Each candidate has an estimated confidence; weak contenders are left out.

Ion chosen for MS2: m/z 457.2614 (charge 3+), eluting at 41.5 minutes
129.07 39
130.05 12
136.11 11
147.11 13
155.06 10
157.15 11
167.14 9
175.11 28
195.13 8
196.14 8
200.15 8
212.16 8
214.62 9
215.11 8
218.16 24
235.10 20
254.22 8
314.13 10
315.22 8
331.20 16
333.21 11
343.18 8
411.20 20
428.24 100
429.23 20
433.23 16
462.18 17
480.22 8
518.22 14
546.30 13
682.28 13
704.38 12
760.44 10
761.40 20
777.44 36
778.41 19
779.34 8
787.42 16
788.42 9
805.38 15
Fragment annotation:
y1 175.11
y3 331.20
y4 428.24
y4++ 214.62
b3 433.23
b4 546.30
b6 704.38
b7 805.38
y3-NH3 314.13
y4-NH3 411.20
b7-H2O 787.42
a1 129.07
a7 777.44
immonium Y 136.11
y4 13C 429.23
b7-H2O 13C 788.42
Sequence: RIYITGTHPGVR (confident, 99%)
Modifications: none; Chemical formula: C61H100N20O16; Theoretical neutral mass: 1368.7626 Da; Precursor mass error: -0.2 ppm; Share of listed intensity explained: 57%; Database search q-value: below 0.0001; Residues the ladder does not order: R1-Y3, T5-G6, G10-V11

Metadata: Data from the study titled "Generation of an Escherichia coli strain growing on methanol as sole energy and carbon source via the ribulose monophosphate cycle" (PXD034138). Sampled organism(s): Escherichia coli. Conditions of this sample: material: cells. Digestion was done with trypsin. Spectra from Orbitrap Fusion Lumos. Expect fragment mass errors of up to 0.5 m/z.